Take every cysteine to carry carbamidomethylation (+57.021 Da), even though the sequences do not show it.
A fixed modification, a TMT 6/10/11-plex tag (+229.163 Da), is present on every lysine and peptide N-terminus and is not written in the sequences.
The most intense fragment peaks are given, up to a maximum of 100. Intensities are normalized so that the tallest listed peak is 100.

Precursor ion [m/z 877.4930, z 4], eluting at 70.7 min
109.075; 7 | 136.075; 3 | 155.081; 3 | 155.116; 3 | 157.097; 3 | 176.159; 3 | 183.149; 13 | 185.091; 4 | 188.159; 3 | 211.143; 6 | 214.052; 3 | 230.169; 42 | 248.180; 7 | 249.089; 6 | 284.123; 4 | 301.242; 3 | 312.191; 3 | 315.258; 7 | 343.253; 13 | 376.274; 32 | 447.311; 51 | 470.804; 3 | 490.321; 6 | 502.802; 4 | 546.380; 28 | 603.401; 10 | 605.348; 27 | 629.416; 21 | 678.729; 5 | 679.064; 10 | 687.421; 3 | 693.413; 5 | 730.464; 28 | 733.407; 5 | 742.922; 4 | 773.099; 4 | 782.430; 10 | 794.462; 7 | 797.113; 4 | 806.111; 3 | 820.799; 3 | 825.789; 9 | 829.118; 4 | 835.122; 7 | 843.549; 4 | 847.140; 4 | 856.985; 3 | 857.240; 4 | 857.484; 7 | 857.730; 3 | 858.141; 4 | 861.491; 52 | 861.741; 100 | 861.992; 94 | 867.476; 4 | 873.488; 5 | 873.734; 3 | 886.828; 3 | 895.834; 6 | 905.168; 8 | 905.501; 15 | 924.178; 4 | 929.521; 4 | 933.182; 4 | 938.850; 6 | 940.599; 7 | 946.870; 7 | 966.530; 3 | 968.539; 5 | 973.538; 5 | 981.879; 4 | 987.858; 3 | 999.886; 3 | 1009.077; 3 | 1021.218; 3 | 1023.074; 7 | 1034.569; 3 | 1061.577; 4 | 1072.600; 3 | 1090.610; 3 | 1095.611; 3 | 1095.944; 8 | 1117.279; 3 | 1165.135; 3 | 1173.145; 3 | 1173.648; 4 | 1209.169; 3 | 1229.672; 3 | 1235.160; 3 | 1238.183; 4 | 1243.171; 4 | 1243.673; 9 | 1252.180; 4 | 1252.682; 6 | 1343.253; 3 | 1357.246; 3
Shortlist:
#1 LFDQQLSPGLRPRPQVPGEASPITM[Oxidation]VAK (prob. 99%)
Chemical formula: C151[13C]8H262N40[15N]2O44S | Calculated monoisotopic mass: 3505.9485 Da | Bond coverage: 15 of 27 | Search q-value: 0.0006 | From protein: Phosphatidylinositol 3,4,5-trisphosphate 5-phosphatase 1 (Inpp5d, Q9ES52) | Organism: Mus musculus | Measured neutral mass: 3505.943 Da
Ion assignments: 861.741 [precursor-CH4SO++++ 13C], 861.992 [precursor-CH4SO++++ 13C2], 861.491 [precursor-CH4SO++++], 447.311 [y2], 230.169 [tag ion], 376.274 [y1], 546.380 [y3], 730.464 [y5-CH4SO], 605.348 [b3], 629.416 [y4-CH4SO], 905.501 [b23+++ 13C], 343.253 [b1], 782.430 [b19+++], 1243.673 [b21-NH3++], 905.168 [b23+++], 940.599 [y7-CH4SO], 794.462 [y5], 315.258 [a1], 1023.074 [b16-NH3++], 835.122 [b21+++], 1252.682 [b21++ 13C], 490.321 [b2], 938.850 [b24+++], 973.538 [b15-NH3++], 733.407 [b4], 693.413 [y4], 502.802 [y7++], 1173.648 [b19++ 13C], 1061.577 [b7], 1243.171 [b21-H2O++], 843.549 [y6-CH4SO], 867.476 [b22+++], 284.123 [PGE internal], 1252.180 [b21++], 742.922 [b11++], 806.111 [b20+++], 312.191 [PIT internal], 470.804 [y7-CH4SO++], 987.858 [b25+++], 1357.246 [b23++], 1173.145 [b19++]

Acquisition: This sample is of Mus musculus origin. Sample conditions: material: CD4+ T cell blasts; extract: streptavidin affinity purification; mixed: p110δ-AviTag vs control pull-down, unstimulated vs TCR-stimulated. The peptides come from proteins digested with trypsin. Measured on Q Exactive Plus (HCD).